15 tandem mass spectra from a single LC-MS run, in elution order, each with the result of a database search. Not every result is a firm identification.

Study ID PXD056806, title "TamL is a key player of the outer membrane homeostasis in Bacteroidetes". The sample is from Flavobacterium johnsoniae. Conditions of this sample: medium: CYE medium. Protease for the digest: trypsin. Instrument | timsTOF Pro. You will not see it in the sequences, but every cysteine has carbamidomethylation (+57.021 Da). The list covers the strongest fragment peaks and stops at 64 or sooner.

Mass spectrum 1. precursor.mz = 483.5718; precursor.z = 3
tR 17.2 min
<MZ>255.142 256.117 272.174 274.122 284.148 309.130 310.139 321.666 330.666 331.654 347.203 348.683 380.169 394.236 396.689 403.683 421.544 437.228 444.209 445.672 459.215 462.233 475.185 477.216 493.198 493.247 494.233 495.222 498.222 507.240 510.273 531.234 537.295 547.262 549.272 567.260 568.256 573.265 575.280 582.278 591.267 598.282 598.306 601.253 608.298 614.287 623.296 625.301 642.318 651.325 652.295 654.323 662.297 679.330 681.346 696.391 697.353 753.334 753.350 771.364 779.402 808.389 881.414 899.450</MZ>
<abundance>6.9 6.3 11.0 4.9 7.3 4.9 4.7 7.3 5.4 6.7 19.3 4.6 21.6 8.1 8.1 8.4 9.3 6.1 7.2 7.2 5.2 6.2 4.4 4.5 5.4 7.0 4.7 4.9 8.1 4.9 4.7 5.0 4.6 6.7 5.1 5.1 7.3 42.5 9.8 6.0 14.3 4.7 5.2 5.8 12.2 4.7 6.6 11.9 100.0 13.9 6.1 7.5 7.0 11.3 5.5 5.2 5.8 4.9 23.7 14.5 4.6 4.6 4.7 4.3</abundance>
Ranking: {"WLHNGAQPT[Dehydrated]DTAR": "80%", "WLHNGAQPTD[Dehydrated]TAR": "5%"}
Protein match: Small ribosomal subunit protein bS16 (rpsP, A5FKD9); Protein's organism: Flavobacterium johnsoniae; Neutral mass: 1447.694 Da
Peak assignments, taking the likeliest candidate: 347.20 (y3), 462.23 (y4), 642.32 (y6), 321.67 (y6^2+), 575.28 (y11^2+), 421.54 (y12^3+), 437.23 (b3), 608.30 (b5), 679.33 (b6), 625.30 (y6-NH3), 753.35 (y7-NH3), 881.41 (y9-NH3), 498.22 (y10-NH3^2+), 623.30 (y12-NH3^2+), 591.27 (b5-NH3), 662.30 (b6-NH3), 331.65 (b6-NH3^2+), 444.21 (b8-NH3^2+), 272.17 (a2), 309.13 (internal HNG), 380.17 (internal HNGA)

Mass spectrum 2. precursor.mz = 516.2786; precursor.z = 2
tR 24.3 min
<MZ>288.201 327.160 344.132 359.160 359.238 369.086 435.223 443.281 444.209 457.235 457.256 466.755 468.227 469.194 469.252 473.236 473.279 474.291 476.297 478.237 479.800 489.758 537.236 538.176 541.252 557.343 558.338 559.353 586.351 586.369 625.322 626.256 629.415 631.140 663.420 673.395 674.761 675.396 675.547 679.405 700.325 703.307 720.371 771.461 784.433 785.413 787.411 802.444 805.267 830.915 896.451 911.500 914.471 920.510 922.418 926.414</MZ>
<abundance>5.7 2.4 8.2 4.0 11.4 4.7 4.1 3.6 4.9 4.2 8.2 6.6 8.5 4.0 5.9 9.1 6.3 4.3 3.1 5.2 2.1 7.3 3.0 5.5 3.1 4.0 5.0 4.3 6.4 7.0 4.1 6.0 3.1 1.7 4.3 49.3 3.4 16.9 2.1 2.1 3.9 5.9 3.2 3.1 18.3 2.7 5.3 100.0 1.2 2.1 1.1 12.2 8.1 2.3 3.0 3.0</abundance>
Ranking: {"TQESINALR": "99%"}
Elemental formula: C42H74N14O16; Theoretical neutral mass: 1030.5407 Da; Share of listed intensity explained: 50%; Protein match: TonB-linked outer membrane protein, SusC/RagA family (SAMN05444388_102201, A0A1M5IPM4); Protein's organism: Flavobacterium johnsoniae; Neutral mass: 1030.543 Da
Peak assignments: 288.20 (y2), 359.24 (y3), 473.28 (y4), 586.37 (y5), 673.40 (y6), 802.44 (y7), 359.16 (b3), 784.43 (y7-H2O), 785.41 (y7-NH3), 457.24 (y8-NH3^2+), 541.25 (b5-H2O), 444.21 (internal ESIN)

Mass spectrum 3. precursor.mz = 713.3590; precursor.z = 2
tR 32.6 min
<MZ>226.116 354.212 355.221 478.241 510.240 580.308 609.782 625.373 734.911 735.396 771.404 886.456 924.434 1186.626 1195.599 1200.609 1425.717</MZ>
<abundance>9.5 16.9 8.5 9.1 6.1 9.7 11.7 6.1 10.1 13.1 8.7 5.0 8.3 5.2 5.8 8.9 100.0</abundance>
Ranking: {"PQKDWEVNNPAK": "65%"}
Neutral mass: 1424.703 Da
Peak assignments: 771.40 (y7), 1200.61 (y10), 226.12 (b2), 354.21 (b3), 1425.72 (precursor)

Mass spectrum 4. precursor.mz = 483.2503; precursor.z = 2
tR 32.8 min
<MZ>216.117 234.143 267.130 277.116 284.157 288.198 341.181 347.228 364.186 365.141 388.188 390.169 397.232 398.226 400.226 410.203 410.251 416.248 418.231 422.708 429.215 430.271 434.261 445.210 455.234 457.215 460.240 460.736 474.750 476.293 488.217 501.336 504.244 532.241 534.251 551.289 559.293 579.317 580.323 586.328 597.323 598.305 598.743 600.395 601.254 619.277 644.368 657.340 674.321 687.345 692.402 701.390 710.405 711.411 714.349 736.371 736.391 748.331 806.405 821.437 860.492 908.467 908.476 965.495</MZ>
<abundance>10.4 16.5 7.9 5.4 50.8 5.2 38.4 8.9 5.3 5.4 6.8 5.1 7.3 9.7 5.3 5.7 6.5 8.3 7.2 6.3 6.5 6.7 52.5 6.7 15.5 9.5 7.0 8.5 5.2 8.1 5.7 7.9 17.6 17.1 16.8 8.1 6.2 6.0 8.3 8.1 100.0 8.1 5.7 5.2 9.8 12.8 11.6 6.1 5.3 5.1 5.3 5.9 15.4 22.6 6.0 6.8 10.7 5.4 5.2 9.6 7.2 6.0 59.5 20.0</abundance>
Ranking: {"GDT[Dehydrated]LYSISK": "60%", "GD[Dehydrated]TLYSISK": "25%"}
Neutral mass: 964.486 Da
Peak assignments, taking the likeliest candidate: 234.14 (y2), 347.23 (y3), 434.26 (y4), 597.32 (y5), 710.41 (y6), 397.23 (y7^2+), 908.48 (y8), 532.24 (b5), 619.28 (b6), 416.25 (y4-H2O), 579.32 (y5-H2O), 692.40 (y6-H2O), 601.25 (b6-H2O), 714.35 (b7-H2O), 504.24 (a5), 965.50 (precursor), 364.19 (internal LYS)

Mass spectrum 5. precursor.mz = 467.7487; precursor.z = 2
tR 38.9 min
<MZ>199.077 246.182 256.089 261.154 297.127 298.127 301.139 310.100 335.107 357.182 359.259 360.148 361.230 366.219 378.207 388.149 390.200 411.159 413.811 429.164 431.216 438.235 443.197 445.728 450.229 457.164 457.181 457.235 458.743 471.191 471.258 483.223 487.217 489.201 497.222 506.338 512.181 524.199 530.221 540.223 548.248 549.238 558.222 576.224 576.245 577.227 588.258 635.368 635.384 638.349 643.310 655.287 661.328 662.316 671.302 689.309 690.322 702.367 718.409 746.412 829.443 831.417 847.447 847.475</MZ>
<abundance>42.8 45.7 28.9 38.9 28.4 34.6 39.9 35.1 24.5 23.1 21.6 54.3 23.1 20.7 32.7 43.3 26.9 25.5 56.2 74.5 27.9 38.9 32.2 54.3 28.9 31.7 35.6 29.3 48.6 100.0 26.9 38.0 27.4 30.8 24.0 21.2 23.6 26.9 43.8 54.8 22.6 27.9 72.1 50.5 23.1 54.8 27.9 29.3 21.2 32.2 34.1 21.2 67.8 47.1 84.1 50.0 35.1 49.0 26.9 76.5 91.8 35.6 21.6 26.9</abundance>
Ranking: {"SET[Dehydrated]EFLVK": "75%", "SE[Dehydrated]TEFLVK": "10%"}
Neutral mass: 933.483 Da
Peak assignments, taking the likeliest candidate: 246.18 (y2), 359.26 (y3), 506.34 (y4), 635.38 (y5), 718.41 (y6), 847.45 (y7), 429.16 (b4), 576.22 (b5), 689.31 (b6), 829.44 (y7-H2O), 411.16 (b4-H2O), 558.22 (b5-H2O), 671.30 (b6-H2O), 458.74 (precursor-H2O^2+), 390.20 (internal EFL)

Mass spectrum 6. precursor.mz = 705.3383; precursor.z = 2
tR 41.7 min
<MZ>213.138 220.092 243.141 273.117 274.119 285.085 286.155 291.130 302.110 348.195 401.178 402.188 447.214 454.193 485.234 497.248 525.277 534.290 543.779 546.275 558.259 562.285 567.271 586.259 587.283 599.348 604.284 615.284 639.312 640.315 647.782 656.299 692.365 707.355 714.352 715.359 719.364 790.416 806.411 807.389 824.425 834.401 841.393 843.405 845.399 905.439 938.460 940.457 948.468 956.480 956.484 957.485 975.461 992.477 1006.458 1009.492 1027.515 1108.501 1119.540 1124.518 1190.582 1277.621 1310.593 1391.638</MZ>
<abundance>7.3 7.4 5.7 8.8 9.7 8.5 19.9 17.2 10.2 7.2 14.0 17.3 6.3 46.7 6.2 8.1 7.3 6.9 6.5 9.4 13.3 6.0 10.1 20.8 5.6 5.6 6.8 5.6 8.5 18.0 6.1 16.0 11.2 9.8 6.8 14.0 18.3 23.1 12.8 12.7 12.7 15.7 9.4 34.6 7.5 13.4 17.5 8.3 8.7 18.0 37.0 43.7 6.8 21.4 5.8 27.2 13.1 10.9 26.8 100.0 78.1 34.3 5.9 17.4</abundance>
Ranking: {"VWDANKELYASN": "99%"}
Elemental formula: C63H92N16O21; Theoretical neutral mass: 1408.6623 Da; Share of listed intensity explained: 62%; Neutral mass: 1408.662 Da
Peak assignments: 220.09 (y2), 291.13 (y3), 454.19 (y4), 567.27 (y5), 824.43 (y7), 938.46 (y8), 1009.49 (y9), 1124.52 (y10), 1310.59 (y11), 286.16 (b2), 401.18 (b3), 586.26 (b5), 714.35 (b6), 843.41 (b7), 956.48 (b8), 1119.54 (b9), 1190.58 (b10), 1277.62 (b11), 639.31 (b11^2+), 273.12 (y3-H2O), 806.41 (y7-H2O), 807.39 (y7-NH3), 992.48 (y9-NH3), 587.28 (b10-NH3^2+), 534.29 (internal KELY), 957.49 (b8 M+1)

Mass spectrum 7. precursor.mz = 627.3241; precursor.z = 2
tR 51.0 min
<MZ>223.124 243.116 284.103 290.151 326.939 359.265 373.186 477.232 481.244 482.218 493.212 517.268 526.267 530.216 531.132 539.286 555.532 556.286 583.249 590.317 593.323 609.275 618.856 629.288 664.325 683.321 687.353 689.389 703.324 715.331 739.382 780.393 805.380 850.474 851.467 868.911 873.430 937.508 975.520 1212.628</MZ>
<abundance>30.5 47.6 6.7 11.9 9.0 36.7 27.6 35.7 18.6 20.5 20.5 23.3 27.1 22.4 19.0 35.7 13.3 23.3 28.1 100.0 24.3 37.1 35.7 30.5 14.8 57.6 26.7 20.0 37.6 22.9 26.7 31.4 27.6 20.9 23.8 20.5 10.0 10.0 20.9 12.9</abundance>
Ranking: {"TGSASLFLGN[Deamidated]GTK": "55%"}
Neutral mass: 1252.634 Da
Peak assignments: 477.23 (y5), 590.32 (y6), 850.47 (y8), 937.51 (y9), 517.27 (b6), 664.33 (b7), 539.29 (y11-H2O^2+)

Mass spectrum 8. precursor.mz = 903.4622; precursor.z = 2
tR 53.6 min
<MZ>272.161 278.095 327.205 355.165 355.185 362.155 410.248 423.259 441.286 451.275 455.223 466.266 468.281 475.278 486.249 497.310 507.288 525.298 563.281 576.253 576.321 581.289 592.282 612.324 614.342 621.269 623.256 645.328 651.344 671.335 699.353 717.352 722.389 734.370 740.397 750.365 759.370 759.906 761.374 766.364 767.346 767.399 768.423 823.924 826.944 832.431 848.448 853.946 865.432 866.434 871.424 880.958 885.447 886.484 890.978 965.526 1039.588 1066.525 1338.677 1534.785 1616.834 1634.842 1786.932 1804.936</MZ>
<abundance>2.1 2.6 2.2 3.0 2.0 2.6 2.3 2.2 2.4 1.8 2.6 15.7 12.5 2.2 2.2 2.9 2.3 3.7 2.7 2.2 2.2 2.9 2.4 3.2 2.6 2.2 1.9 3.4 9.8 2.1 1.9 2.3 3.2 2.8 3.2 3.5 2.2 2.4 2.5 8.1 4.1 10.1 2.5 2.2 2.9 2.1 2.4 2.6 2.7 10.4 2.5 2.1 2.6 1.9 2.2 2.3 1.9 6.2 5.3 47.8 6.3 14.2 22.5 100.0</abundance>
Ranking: {"IGTPVGSQTVVDAN[Deamidated]GYVK": "70%"}
Neutral mass: 1804.910 Da
Peak assignments: 466.27 (y4), 581.29 (y5), 767.35 (y7), 866.43 (y8), 1066.53 (y10), 1338.68 (y13), 1534.79 (y15), 272.16 (b3), 468.28 (b5), 525.30 (b6), 612.32 (b7), 740.40 (b8), 1039.59 (b11), 759.37 (y15-NH3^2+), 507.29 (b6-H2O), 722.39 (b8-H2O), 497.31 (a6)

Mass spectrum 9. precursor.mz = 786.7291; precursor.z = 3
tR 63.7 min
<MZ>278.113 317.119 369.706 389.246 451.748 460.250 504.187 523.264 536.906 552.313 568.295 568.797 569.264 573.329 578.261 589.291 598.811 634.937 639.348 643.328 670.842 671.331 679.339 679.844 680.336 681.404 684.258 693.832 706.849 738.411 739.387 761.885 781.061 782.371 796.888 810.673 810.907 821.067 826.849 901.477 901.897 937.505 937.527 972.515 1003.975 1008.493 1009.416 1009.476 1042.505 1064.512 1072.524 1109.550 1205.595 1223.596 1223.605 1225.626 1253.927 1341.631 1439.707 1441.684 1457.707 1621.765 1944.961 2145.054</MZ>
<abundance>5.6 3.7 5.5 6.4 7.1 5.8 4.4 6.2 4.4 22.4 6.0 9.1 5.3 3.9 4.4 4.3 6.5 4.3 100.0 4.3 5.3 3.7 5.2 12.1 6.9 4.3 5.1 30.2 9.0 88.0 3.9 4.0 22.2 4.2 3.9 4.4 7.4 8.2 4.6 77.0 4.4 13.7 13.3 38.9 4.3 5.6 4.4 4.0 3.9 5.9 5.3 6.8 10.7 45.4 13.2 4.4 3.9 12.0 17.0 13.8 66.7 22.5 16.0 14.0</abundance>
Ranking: {"TLQASHVTVN[Deamidated]GNYAYVSYITR": "95%"}
Elemental formula: C105H160N28O34; Theoretical neutral mass: 2357.1652 Da; Share of listed intensity explained: 67%; Protein match: Uncharacterized conserved protein (SAMN05444388_11022, A0A1M5SJA8); Protein's organism: Flavobacterium johnsoniae; Neutral mass: 2357.165 Da
Peak assignments: 389.25 (y3), 552.31 (y4), 639.35 (y5), 738.41 (y6), 369.71 (y6^2+), 901.48 (y7), 972.52 (y8), 568.30 (y9^2+), 1621.77 (y14), 1944.96 (y17), 1008.49 (y18^2+), 1072.52 (y19^2+), 937.51 (b9), 1109.55 (b11), 1223.61 (b12), 693.83 (b13^2+), 1457.71 (b14), 460.25 (b9-H2O^2+), 1205.60 (b12-H2O), 1439.71 (b14-H2O), 781.06 (precursor-NH3^3+), 278.11 (internal NY)

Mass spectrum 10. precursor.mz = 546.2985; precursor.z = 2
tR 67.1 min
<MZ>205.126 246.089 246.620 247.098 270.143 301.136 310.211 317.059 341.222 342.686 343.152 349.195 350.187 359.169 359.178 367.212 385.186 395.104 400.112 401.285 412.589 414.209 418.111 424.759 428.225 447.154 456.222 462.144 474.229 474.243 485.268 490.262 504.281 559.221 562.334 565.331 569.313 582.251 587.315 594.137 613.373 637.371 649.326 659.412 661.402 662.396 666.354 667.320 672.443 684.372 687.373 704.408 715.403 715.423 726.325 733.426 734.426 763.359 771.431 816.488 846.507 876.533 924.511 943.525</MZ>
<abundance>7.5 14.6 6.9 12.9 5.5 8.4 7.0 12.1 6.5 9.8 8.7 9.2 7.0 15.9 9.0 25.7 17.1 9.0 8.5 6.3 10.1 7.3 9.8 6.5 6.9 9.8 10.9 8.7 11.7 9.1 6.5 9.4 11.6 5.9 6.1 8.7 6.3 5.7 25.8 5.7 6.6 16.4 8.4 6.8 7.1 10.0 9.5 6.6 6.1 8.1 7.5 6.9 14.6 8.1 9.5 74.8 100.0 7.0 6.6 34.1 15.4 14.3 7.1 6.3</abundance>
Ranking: {"MNLPAASFIK": "60%"}
Neutral mass: 1090.582 Da
Peak assignments: 565.33 (y5), 733.43 (y7), 367.21 (y7^2+), 846.51 (y8), 246.09 (b2), 359.18 (b3), 456.22 (b4), 715.42 (y7-H2O), 943.53 (y9-NH3), 667.32 (b7-H2O), 474.23 (internal PAASF), 587.32 (internal PAASFI)

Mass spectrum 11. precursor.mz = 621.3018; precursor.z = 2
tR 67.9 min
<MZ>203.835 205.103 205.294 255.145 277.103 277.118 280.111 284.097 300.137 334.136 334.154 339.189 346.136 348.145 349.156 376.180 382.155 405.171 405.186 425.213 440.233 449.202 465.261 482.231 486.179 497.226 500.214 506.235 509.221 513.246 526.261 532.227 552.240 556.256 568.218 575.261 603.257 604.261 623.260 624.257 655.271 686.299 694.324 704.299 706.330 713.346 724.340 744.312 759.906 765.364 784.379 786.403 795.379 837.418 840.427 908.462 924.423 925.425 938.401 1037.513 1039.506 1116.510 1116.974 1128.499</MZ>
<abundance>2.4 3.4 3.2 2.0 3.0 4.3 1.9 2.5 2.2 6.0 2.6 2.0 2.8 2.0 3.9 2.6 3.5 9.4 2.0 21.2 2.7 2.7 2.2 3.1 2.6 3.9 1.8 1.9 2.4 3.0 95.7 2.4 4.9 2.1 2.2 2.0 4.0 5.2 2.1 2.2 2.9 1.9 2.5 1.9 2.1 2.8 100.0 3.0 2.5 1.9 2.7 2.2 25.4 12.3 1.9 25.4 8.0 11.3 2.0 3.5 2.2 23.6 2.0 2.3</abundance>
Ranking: {"EGFALNYYHK": "40%"}
Neutral mass: 1240.589 Da
Peak assignments: 724.34 (y5), 837.42 (y6), 908.46 (y7), 334.14 (b3), 405.17 (b4), 795.38 (b7)

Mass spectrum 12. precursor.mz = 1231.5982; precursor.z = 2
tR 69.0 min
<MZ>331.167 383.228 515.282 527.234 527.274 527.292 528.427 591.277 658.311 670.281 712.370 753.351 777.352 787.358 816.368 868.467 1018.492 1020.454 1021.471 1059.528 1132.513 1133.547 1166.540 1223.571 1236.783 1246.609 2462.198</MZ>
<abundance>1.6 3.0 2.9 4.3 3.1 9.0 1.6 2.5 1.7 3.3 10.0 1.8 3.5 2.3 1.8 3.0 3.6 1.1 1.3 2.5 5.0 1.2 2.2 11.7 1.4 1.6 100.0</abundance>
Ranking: {"VTEVNN[Deamidated]GTGFIEGGAFGVGQPAPSR": "60%", "VTEVN[Deamidated]NGTGFIEGGAFGVGQPAPSR": "25%"}
Neutral mass: 2461.182 Da
Peak assignments, taking the likeliest candidate: 527.29 (y5), 712.37 (y7), 868.47 (y9), 658.31 (b6), 816.37 (b8), 1020.45 (b10), 1133.55 (b11), 2462.20 (precursor)

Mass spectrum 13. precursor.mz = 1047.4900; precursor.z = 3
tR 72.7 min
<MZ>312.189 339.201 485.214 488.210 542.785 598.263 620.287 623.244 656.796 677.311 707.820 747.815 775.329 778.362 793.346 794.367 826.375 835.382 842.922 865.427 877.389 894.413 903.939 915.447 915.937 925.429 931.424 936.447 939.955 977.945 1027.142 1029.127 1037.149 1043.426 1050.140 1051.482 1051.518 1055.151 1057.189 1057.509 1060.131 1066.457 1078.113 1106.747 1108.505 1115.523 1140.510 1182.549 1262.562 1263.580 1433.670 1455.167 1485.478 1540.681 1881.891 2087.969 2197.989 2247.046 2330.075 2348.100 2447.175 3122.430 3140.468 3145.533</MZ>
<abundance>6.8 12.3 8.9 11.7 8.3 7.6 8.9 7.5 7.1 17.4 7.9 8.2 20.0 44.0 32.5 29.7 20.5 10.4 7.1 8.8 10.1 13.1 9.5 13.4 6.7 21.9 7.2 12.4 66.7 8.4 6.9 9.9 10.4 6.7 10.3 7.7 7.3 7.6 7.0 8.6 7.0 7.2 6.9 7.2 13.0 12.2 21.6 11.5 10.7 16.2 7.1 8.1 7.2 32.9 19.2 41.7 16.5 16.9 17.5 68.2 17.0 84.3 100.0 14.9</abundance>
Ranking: {"WAADSYVTTN[Ammonia-loss]GLPIQQTGNSQFTGDDTAAK": "30%"}
Neutral mass: 3139.448 Da
Peak assignments: 620.29 (y6), 677.31 (y7), 778.36 (y8), 925.43 (y9), 1140.51 (y11), 1540.68 (y15), 939.96 (y18^2+), 2247.05 (y22), 2348.10 (y23), 2447.18 (y24), 793.35 (b7), 894.41 (b8), 1262.56 (b12), 2087.97 (b20), 826.38 (y16-NH3^2+), 931.42 (y18-NH3^2+), 1115.52 (y22-NH3^2+), 2330.08 (y23-H2O), 1433.67 (y28-NH3^2+), 775.33 (b7-H2O), 2197.99 (b21-H2O), 339.20 (internal PIQ)

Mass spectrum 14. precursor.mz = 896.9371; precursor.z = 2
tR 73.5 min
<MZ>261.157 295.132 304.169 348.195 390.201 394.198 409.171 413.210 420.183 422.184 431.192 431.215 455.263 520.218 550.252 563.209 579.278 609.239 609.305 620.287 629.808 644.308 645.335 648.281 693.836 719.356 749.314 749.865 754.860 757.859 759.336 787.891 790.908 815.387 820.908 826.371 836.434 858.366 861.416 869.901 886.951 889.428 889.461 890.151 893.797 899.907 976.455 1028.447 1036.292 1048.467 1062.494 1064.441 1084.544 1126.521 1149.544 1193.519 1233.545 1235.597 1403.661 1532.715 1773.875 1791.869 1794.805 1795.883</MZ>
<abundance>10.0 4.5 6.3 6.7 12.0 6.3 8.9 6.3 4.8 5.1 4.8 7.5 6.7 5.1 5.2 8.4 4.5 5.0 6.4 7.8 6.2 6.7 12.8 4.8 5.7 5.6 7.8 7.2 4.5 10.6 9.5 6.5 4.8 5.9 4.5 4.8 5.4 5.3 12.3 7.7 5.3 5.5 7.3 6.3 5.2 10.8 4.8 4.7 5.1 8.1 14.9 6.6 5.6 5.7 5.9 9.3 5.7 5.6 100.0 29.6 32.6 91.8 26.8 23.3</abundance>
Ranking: {"FLEPIMSNSETIHQF": "70%"}
Neutral mass: 1791.860 Da
Peak assignments: 645.34 (y5), 861.42 (y7), 431.22 (y7^2+), 1062.49 (y9), 1193.52 (y10), 1403.66 (y12), 1532.72 (y13), 261.16 (b2), 390.20 (b3), 757.86 (y13-H2O^2+)

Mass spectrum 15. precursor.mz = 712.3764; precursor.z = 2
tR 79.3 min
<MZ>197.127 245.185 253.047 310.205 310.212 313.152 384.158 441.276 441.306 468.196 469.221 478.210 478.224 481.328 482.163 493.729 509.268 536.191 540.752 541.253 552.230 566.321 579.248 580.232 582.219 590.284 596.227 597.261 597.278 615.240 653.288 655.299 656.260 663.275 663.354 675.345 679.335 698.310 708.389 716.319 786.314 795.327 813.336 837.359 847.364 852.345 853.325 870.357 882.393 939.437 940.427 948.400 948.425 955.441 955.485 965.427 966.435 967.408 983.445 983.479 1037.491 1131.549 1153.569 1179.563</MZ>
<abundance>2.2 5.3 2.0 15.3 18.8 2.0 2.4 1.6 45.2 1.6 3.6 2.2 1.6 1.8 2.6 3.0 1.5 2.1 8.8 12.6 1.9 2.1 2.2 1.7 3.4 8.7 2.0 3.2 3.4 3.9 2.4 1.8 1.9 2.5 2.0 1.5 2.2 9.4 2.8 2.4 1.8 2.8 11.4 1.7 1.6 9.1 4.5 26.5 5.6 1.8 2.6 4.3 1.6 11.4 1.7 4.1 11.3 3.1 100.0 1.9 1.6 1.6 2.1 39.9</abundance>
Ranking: {"TPNGDNVDGIPVIL": "90%"}
Elemental formula: C62H102N16O22; Theoretical neutral mass: 1422.7355 Da; Share of listed intensity explained: 66%; Protein match: Outer membrane receptor for ferrienterochelin and colicins (SAMN05444388_102341, A0A1M5J1B1); Protein's organism: Flavobacterium johnsoniae; Neutral mass: 1422.738 Da
Peak assignments: 245.19 (y2), 441.31 (y4), 313.15 (b3), 698.31 (b7), 813.34 (b8), 870.36 (b9), 983.45 (b10), 1179.56 (b12), 582.22 (b6-NH3), 795.33 (b8-H2O), 852.35 (b9-H2O), 853.33 (b9-NH3), 965.43 (b10-H2O), 955.44 (a10), 197.13 (internal PV), 310.21 (internal IPV), 597.26 (internal PNGDNV)